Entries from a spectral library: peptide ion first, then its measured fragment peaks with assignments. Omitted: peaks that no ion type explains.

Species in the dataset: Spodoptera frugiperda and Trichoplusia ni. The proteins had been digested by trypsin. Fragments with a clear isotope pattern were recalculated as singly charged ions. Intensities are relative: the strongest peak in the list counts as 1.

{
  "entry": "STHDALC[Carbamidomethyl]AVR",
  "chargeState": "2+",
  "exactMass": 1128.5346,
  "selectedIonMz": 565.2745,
  "moz": [161.092,175.119,189.087,239.114,253.093,274.189,308.136,324.132,326.146,345.225,354.143,437.214,441.173,505.256,512.211,618.340,625.298,689.377,785.324,786.390,787.380,804.404,856.364,923.452,941.463,1042.511,1129.542],
  "height": [0.026,0.064,0.016,0.026,0.110,0.012,0.044,0.018,0.058,0.028,0.013,0.012,0.083,0.102,0.049,0.149,0.016,0.388,0.011,0.011,0.013,0.775,0.019,0.043,1.000,0.091,0.394],
  "ann": ["a2","y1","b2","TH internal","HD internal","y2","b3-H2O","HDA internal","b3","y3","THD internal","HDAL internal","b4","y4","b5","y5","b6","y6","b7","y7-H2O","y7-NH3","y7","b8","y8-H2O","y8","y9","precursor"]
}
Assignment confidence: high, 99%

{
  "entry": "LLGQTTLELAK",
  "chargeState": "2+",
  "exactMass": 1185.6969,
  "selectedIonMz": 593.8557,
  "moz": [129.103,147.113,199.181,218.150,227.176,284.197,299.172,331.233,344.182,460.279,573.358,674.409,775.459,885.508,886.494,903.521,942.526,943.513,960.538,1073.621],
  "height": [0.037,0.058,0.599,0.039,0.193,0.027,0.031,0.065,0.029,0.050,0.046,0.111,0.297,0.034,0.030,0.047,0.042,0.079,1.000,0.133],
  "ann": ["y1-H2O","y1","a2","y2","b2","b3","LGQ internal","y3","TLE internal","y4","y5","y6","y7","y8-H2O","y8-NH3","y8","y9-H2O","y9-NH3","y9","y10"]
}
Assignment confidence: high, 99%

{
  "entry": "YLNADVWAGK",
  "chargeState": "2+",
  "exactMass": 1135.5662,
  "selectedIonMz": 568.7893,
  "moz": [129.102,130.086,136.076,147.113,158.092,159.092,186.088,186.124,204.135,228.135,249.160,275.172,277.155,286.153,301.115,391.197,400.182,414.200,444.224,461.250,472.220,560.317,675.347,746.385,843.400,860.427,956.486,973.511],
  "height": [0.021,0.012,0.815,0.020,0.020,0.038,0.054,0.013,0.092,0.027,0.834,0.192,0.189,0.014,0.063,0.054,0.132,0.017,0.014,0.292,0.031,0.178,0.176,0.233,0.136,1.000,0.048,0.187],
  "ann": ["y1-H2O","y1-NH3","imm Y","y1","NA-CO internal","imm W","NA internal","y2-H2O","y2","LN internal","a2","y3","b2","VW internal","NAD internal","b3","NADV internal","LNAD internal","b4-H2O","y4","ADVW internal","y5","y6","y7","y8-NH3","y8","y9-NH3","y9"]
}
Assignment confidence: high, 99%

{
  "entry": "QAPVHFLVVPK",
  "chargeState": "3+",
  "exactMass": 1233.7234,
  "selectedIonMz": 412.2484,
  "moz": [120.081,129.103,130.087,147.113,169.134,172.108,182.093,183.077,197.129,200.103,226.155,227.139,233.165,237.135,244.166,261.159,285.134,334.188,343.235,360.229,378.212,398.221,442.303,481.257,487.282,497.287,515.273,516.259,555.385,594.340,662.341,663.329,693.410,702.457,775.426,776.408,839.514,874.498,875.484,938.587,1035.635],
  "height": [0.153,0.154,0.053,0.160,0.109,0.115,0.084,0.070,0.031,0.046,0.189,0.032,0.039,0.037,1.000,0.074,0.067,0.150,0.161,0.098,0.220,0.038,0.099,0.144,0.044,0.148,0.324,0.138,0.083,0.189,0.424,0.157,0.301,0.141,0.475,0.184,0.315,0.272,0.141,0.058,0.188],
  "ann": ["imm F","y1-H2O","y1-NH3","y1","PV-CO internal","a2","b2-H2O","b2-NH3","PV internal","b2","y2-H2O","y2-NH3","FL-CO internal","VH internal","y2","FL internal","HF internal","PVH internal","y3","FLV internal","b4-H2O","HFL internal","y4","PVHF internal","b9-H2O++","VHFL internal","b5-H2O","b5-NH3","y5","PVHFL internal","b6-H2O","b6-NH3","PVHFLV internal","y6","b7-H2O","b7-NH3","y7","b8-H2O","b8-NH3","y8","y9"]
}
Assignment confidence: high, 99%

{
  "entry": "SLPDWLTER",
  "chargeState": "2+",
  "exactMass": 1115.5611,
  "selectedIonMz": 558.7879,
  "moz": [159.092,173.129,175.119,185.092,201.123,213.087,399.166,405.209,512.253,518.294,704.374,819.401,898.440,899.426,916.453],
  "height": [0.032,0.290,0.035,0.048,0.055,0.100,0.057,0.086,0.016,0.117,0.386,0.324,0.036,0.010,1.000],
  "ann": ["imm W","a2","y1","PD-CO internal","b2","PD internal","PDW internal","y3","LPDW internal","y4","y5","y6","y7-H2O","y7-NH3","y7"]
}
Assignment confidence: high, 99%